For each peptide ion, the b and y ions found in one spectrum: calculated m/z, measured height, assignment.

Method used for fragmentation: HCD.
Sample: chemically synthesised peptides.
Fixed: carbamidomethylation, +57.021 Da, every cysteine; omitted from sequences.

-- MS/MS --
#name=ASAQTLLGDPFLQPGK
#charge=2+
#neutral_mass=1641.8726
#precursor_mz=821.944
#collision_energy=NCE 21
No.  质荷比  相对强度 (%)  归属
1  147.113  23  y1
2  301.187  96  y3
3  429.246  20  y4
4  459.220  12  b5
5  572.304  15  b6
6  685.388  25  b7
7  786.425  24  y15^2
8  786.451  24  y7
9  857.436  19  b9
10  901.478  17  y8
11  958.499  100  y9
12  1071.583  34  y10
13  1184.667  18  y11
14  1214.642  15  b12
15  1285.715  12  y12
16  1342.700  60  b13

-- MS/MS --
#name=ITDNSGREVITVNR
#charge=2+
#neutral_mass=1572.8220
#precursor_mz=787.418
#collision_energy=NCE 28
No.  质荷比  相对强度 (%)  归属
1  175.119  19  y1
2  215.139  2  b2
3  388.230  5  y3
4  489.278  8  y4
5  602.362  6  y5
6  622.839  100  y11^2
7  680.352  12  y12^2
8  830.473  5  y7
9  972.474  6  b9
10  1085.559  7  b10
11  1186.606  5  b11
12  1285.675  10  b12
13  1399.718  15  b13

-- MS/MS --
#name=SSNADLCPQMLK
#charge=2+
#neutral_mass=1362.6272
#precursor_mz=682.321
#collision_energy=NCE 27
No.  质荷比  相对强度 (%)  归属
1  147.113  66  y1
2  260.197  27  y2
3  289.114  23  b3
4  360.151  23  b4
5  391.237  8  y3
6  475.178  10  b5
7  595.289  13  y10^2
8  616.349  92  y5
9  776.379  71  y6
10  889.463  46  y7
11  1004.490  100  y8
12  1075.527  36  y9

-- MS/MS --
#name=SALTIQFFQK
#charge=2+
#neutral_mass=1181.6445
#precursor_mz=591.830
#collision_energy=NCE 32
No.  质荷比  相对强度 (%)  归属
1  147.113  20  y1
2  159.076  61  b2
3  272.160  32  b3
4  275.171  21  y2
5  349.187  1  y5^2
6  373.208  26  b4
7  405.729  5  y6^2
8  422.240  38  y3
9  486.292  2  b5
10  512.795  3  y8^2
11  569.308  51  y4
12  614.351  1  b6
13  697.367  59  y5
14  761.419  1  b7
15  810.451  71  y6
16  911.499  100  y7
17  1024.583  27  y8
18  1095.620  1  y9

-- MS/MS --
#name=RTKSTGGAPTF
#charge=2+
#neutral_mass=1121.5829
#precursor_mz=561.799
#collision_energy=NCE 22
No.  质荷比  相对强度 (%)  归属
1  166.086  19  y1
2  267.134  4  y2
3  364.187  84  y3
4  380.209  4  b8^2
5  386.251  2  b3
6  428.735  35  b9^2
7  435.224  4  y4
8  479.259  78  b10^2
9  549.267  2  y6
10  631.352  3  b6
11  688.374  8  b7
12  737.346  4  y8
13  759.411  100  b8

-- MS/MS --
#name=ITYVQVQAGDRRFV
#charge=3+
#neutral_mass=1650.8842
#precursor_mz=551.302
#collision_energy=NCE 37
No.  质荷比  相对强度 (%)  归属
1  118.086  1  y1
2  215.139  27  b2
3  265.155  2  y2
4  289.182  16  y4^2
5  375.206  1  y6^2
6  378.202  1  b3
7  410.725  3  y7^2
8  421.256  7  y3
9  474.754  12  y8^2
10  524.288  18  y9^2
11  577.357  42  y4
12  588.318  82  y10^2
13  637.852  64  y11^2
14  692.384  1  y5
15  719.383  100  y12^2
16  749.405  1  y6
17  769.907  71  y13^2
18  820.442  1  y7
19  948.501  2  y8
20  1047.569  1  y9
21  1175.628  1  y10

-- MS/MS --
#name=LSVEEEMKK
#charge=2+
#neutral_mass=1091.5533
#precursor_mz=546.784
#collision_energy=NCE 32
No.  质荷比  相对强度 (%)  归属
1  147.113  75  y1
2  201.123  52  b2
3  275.208  26  y2
4  397.192  8  y6^2
5  406.248  13  y3
6  446.726  37  y7^2
7  490.242  50  y8^2
8  535.291  12  y4
9  664.333  32  y5
10  793.376  78  y6
11  892.444  100  y7
12  979.477  63  y8

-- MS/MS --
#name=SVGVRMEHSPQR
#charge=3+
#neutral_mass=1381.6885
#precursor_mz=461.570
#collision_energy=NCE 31
No.  质荷比  相对强度 (%)  归属
1  175.119  5  y1
2  187.108  6  b2
3  200.619  2  y3^2
4  244.129  2  b3
5  244.135  2  y4^2
6  303.178  1  y2
7  312.664  2  y5^2
8  343.198  1  b4
9  400.230  14  y3
10  442.706  1  y7^2
11  448.724  6  b8^2
12  487.262  11  y4
13  492.240  3  b9^2
14  499.299  1  b5
15  520.756  2  y8^2
16  540.766  1  b10^2
17  570.291  3  y9^2
18  598.801  100  y10^2
19  604.796  1  b11^2
20  624.321  4  y5
21  630.339  1  b6
22  648.336  6  y11^2
23  759.382  6  b7
24  884.404  1  y7
25  896.441  1  b8
26  983.473  1  b9
27  1040.505  1  y8

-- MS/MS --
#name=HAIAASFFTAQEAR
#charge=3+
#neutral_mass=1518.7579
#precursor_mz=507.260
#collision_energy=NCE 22
No.  质荷比  相对强度 (%)  归属
1  175.119  4  y1
2  209.103  5  b2
3  246.156  14  y2
4  252.132  5  y4^2
5  276.150  2  b6^2
6  287.651  9  y5^2
7  322.187  3  b3
8  338.175  23  y6^2
9  349.685  7  b7^2
10  375.199  18  y3
11  393.224  3  b4
12  411.709  24  y7^2
13  423.219  16  b8^2
14  464.262  10  b5
15  473.743  32  b9^2
16  485.243  4  y8^2
17  503.257  64  y4
18  509.261  2  b10^2
19  551.294  37  b6
20  573.291  1  b11^2
21  574.294  72  y5
22  637.812  3  b12^2
23  675.342  100  y6
24  691.857  1  y13^2
25  698.362  82  b7
26  822.410  32  y7
27  845.430  27  b8
28  946.478  4  b9
29  969.479  1  y8
30  1017.515  2  b10

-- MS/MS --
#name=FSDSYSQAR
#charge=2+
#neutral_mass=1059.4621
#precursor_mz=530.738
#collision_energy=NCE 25
No.  质荷比  相对强度 (%)  归属
1  175.119  5  y1
2  235.108  57  b2
3  246.156  8  y2
4  312.659  2  y5^2
5  350.135  16  b3
6  356.175  1  y6^2
7  374.215  8  y3
8  413.688  2  y7^2
9  437.167  11  b4
10  457.204  3  y8^2
11  461.247  55  y4
12  600.230  4  b5
13  624.310  38  y5
14  687.262  1  b6
15  711.342  44  y6
16  815.321  1  b7
17  826.369  100  y7
18  886.358  1  b8
19  913.401  53  y8

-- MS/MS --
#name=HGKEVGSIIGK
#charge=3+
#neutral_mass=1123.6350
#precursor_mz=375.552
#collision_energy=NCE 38
No.  质荷比  相对强度 (%)  归属
1  147.113  46  y1
2  162.095  3  b3^2
3  195.088  46  b2
4  204.134  100  y2
5  226.616  10  b4^2
6  276.150  4  b5^2
7  304.661  2  b6^2
8  317.218  43  y3
9  323.183  18  b3
10  430.302  5  y4
11  452.225  13  b4
12  517.334  4  y5
13  551.294  5  b5
14  574.356  11  y6
15  608.315  4  b6
16  695.347  10  b7
17  808.431  2  b8

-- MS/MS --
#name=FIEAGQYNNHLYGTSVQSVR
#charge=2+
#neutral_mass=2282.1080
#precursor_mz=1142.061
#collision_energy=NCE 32
No.  质荷比  相对强度 (%)  归属
1  175.119  24  y1
2  261.160  23  b2
3  274.187  6  y2
4  361.219  17  y3
5  390.202  17  b3
6  461.239  7  b4
7  489.278  21  y4
8  518.261  3  b5
9  588.346  10  y5
10  623.831  4  y11^2
11  646.320  7  b6
12  675.378  23  y6
13  680.852  1  y12^2
14  737.873  4  y13^2
15  776.426  13  y7
16  809.383  6  b7
17  819.405  12  y14^2
18  833.448  74  y8
19  883.434  3  y15^2
20  911.945  16  y16^2
21  923.426  2  b8
22  947.464  24  y17^2
23  996.511  100  y9
24  1011.985  19  y18^2
25  1037.469  3  b9
26  1068.527  5  y19^2
27  1109.595  57  y10
28  1174.528  20  b10
29  1246.654  34  y11
30  1287.612  18  b11
31  1360.697  20  y12
32  1450.675  10  b12
33  1474.740  25  y13
34  1507.696  2  b13
35  1608.744  2  b14
36  1637.803  12  y14
37  1765.862  2  y15
38  1794.845  2  b16
39  1822.883  8  y16
40  1893.920  3  y17